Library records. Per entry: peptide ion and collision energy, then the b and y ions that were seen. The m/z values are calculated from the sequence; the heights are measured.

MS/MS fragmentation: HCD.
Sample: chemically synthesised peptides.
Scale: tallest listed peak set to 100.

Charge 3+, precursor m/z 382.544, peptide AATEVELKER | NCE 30
143.081	56	b2
175.119	23	y1
273.174	16	y4^2+
304.162	22	y2
337.695	7	y5^2+
387.229	51	y6^2+
432.257	55	y3
451.751	22	y7^2+
502.275	49	y8^2+
537.793	14	y9^2+
545.341	66	y4
674.383	100	y5
773.452	88	y6
902.494	20	y7

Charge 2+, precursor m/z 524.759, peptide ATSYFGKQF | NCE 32
166.086	40	y1
173.092	58	b2
240.134	6	y4^2+
294.145	27	y2
395.200	10	y6^2+
422.240	25	y3
479.261	73	y4
626.330	100	y5
789.393	26	y6
876.425	49	y7
883.431	12	b8

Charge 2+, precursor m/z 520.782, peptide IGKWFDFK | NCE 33
147.113	32	y1
171.113	6	b2
294.181	100	y2
299.208	9	b3
409.208	17	y3
435.729	11	y6^2+
464.240	24	y7^2+
485.287	17	b4
556.277	28	y4
632.355	5	b5
742.356	62	y5
747.382	19	b6
870.451	10	y6
894.451	2	b7
927.472	51	y7

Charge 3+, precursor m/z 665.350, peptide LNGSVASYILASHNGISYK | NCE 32
147.113	18	y1
228.134	54	b2
285.156	14	b3
310.176	15	y2
372.188	6	b4
397.208	28	y3
409.711	6	y7^2+
453.227	10	y8^2+
488.746	8	y9^2+
545.288	18	y10^2+
567.314	11	y5
601.830	22	y11^2+
681.357	27	y6
683.362	18	y12^2+
726.878	32	y13^2+
762.396	66	y14^2+
811.930	28	y15^2+
818.416	28	y7
855.446	8	y16^2+
883.957	33	y17^2+
905.448	64	y8
940.979	21	y18^2+
976.485	100	y9
1089.569	85	y10
1202.653	36	y11
1365.716	17	y12
1452.748	16	y13
1523.785	12	y14